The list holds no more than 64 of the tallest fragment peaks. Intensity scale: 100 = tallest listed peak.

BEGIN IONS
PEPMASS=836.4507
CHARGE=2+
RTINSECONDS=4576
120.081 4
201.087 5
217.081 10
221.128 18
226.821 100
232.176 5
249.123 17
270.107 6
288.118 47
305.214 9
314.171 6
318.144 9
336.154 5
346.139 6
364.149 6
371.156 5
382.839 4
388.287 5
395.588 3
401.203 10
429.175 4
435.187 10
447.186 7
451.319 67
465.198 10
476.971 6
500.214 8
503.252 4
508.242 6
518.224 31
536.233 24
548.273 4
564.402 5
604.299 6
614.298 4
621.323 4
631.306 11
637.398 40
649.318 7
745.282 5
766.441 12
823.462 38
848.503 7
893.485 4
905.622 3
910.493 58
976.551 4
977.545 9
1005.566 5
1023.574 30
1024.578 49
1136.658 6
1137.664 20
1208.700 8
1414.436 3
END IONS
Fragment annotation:
451.32	y1
910.49	y5
288.12	internal-SEA
637.40	y2
823.46	y4
518.22	b5-H2O
1023.57	y6
536.23	b5
221.13	a2
249.12	b2
766.44	y3
631.31	b6-H2O
435.19	internal-FSEA
465.20	b4
401.20	internal-SEAI
217.08	internal-SE
318.14	b3-H2O
305.21	tag ion
649.32	b6
447.19	b4-H2O
346.14	internal-FSE-H2O
314.17	internal-EAI
270.11	internal-SEA-H2O
1136.66	y7
364.15	internal-FSE
508.24	a5
336.15	b3
1005.57	y6-H2O
201.09	internal-EA
621.32	a6
120.08	Imm-F
Interpretation: TFSEAIISGEWK(+304.21) [secure, 99%]
Modifications: a TMTpro tag on K12
Molecular formula: C71[13C]7H119N15[15N]2O23
Mass error: +1.7 ppm
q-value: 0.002
Observed mass: 1670.887 Da

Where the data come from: Proteins were digested with trypsin. Measurements were performed with Orbitrap Fusion Lumos as the instrument.